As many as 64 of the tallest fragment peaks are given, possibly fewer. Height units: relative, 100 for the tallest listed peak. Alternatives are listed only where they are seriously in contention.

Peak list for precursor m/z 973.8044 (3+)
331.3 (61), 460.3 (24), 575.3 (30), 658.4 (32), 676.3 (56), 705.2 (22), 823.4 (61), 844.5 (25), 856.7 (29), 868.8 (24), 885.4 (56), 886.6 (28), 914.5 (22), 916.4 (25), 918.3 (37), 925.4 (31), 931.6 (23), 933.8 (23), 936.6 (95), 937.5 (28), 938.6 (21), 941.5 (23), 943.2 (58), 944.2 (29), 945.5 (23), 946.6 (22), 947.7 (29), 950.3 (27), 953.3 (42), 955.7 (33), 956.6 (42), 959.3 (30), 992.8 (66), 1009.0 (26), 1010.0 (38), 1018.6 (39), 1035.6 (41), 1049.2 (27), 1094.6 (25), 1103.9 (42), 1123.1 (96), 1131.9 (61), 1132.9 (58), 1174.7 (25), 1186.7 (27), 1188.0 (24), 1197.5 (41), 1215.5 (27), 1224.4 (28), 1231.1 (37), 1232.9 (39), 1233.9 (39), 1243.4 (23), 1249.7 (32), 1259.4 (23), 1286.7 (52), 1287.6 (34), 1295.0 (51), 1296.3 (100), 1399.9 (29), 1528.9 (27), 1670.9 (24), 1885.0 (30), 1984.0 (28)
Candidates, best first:
1) ADVGIAMGGLGSDAAIEAADVVLM[Oxidation]TDEPSK - 99%
Theoretical neutral mass: 2918.3889 Da
Share of listed intensity explained: 49%
Cleavages seen: 15 of 29
Peak labels: y3 at 331.3, y4 at 460.3, y5 at 575.3, b7 at 658.4, y6 at 676.3, y7 at 823.4, b10 at 885.4, b10 13C at 886.6, a11 at 914.5, y8 at 936.6, y8 13C at 937.5, b21^2+ at 943.2, b22^2+ at 992.8, y20-H2O^2+ at 1009.0, y9 at 1035.6, b23^2+ at 1049.2, y23^2+ at 1131.9, y24^2+ at 1197.5, y25^2+ at 1232.9, y11 at 1249.7, b15 at 1286.7, b15 13C at 1287.6, b27^2+ at 1295.0, b16 at 1399.9, b17 at 1528.9, b19 at 1670.9, b21 at 1885.0, b22 at 1984.0

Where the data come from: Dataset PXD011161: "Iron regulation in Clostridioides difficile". Sample species: Clostridioides difficile 050-P50-2011. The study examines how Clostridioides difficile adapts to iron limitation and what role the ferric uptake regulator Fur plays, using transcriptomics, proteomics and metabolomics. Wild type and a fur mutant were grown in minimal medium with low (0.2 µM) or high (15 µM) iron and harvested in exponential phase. Experimental condition: material: cells (cytoplasmic proteome); genotype: wild type; treatment: low iron; dose: 0.2 µM iron; time: exponential growth phase; medium: Clostridium difficile minimal medium (CDMM). Proteins were digested with trypsin. Acquisition details: instrument LTQ Orbitrap Elite, fragmentation CID. The fragment scans are low resolution (about ±0.5 m/z).